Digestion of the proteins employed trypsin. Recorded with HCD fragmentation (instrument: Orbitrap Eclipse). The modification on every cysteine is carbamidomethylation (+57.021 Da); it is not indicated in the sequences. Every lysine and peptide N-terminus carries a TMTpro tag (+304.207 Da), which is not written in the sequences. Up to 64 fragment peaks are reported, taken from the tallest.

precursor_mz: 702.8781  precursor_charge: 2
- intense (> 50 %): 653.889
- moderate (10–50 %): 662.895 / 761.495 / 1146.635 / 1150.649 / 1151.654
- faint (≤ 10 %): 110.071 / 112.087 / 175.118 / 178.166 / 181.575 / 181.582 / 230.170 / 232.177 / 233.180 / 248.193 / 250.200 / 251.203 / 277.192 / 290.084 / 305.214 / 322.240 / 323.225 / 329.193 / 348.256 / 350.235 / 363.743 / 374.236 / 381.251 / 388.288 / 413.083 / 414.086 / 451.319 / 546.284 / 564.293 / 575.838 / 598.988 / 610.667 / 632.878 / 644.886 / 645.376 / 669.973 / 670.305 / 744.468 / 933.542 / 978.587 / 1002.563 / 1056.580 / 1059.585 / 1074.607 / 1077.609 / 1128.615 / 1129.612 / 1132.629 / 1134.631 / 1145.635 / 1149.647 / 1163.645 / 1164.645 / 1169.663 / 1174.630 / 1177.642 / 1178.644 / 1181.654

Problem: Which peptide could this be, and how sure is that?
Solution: S[+79.9663]GDKPGR, 99%

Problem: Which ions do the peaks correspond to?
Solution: 112.09: Imm-R-17, 175.12: y1, 305.21: whole tag, 329.19: y3, 381.25: y4^2+, 546.28: b3-98, 653.89: p-98^2+, 744.47: y4-17, 761.50: y4, 933.54: y6, 978.59: b4-98

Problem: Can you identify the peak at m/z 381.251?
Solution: The peak at m/z 381.251 is assigned to y4^2+, which represents the last 4 residues (KPGR), charge 2+.

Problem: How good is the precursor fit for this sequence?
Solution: Calculated m/z 702.8782 implies an error of -0.2 ppm.

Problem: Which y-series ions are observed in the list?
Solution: y1, y3, y4 and y6.